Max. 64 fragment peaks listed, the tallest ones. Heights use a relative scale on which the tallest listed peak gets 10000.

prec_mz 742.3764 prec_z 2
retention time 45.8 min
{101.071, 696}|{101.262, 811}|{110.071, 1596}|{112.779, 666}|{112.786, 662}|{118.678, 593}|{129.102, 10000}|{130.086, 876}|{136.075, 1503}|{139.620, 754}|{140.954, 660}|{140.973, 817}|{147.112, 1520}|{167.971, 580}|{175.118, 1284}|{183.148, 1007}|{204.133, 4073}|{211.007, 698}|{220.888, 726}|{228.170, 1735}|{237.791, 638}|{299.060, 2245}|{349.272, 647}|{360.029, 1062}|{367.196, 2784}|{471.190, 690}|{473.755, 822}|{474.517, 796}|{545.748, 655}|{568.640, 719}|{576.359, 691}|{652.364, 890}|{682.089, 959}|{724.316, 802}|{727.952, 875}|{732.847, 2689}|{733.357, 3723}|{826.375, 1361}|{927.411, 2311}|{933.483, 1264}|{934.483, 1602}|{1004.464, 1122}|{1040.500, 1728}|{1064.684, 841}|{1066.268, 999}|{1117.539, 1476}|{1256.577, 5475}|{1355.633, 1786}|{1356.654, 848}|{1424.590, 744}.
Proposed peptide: KVSELTGC[Carbamidomethyl]EIYGK
Probability: 0.99
Calculated monoisotopic mass: 1482.7388 Da; Precursor error: -0.4 ppm; Matched intensity: 56%; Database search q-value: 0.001; Precursor neutral mass: 1482.738 Da; Order taken from the database: S3-E4, G7-E9
Peak annotations: 147.11: y1 | 204.13: y2 | 367.20: y3 | 826.38: y7 | 927.41: y8 | 1040.50: y9 | 1256.58: y11 | 1355.63: y12 | 228.17: b2 | 1004.46: b9 | 1117.54: b10 | 129.10: y1-H2O | 130.09: y1-NH3 | 733.36: prec-H2O 2+ | 136.08: Y immonium

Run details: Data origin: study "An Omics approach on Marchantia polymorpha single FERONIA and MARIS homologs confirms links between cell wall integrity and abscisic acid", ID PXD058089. Source species: Marchantia polymorpha. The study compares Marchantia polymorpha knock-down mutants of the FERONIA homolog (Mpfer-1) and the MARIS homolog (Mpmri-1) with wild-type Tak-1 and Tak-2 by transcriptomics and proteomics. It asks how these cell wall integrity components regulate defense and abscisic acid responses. Protease used: trypsin. The spectra come from Q Exactive Plus, and fragmentation was by HCD.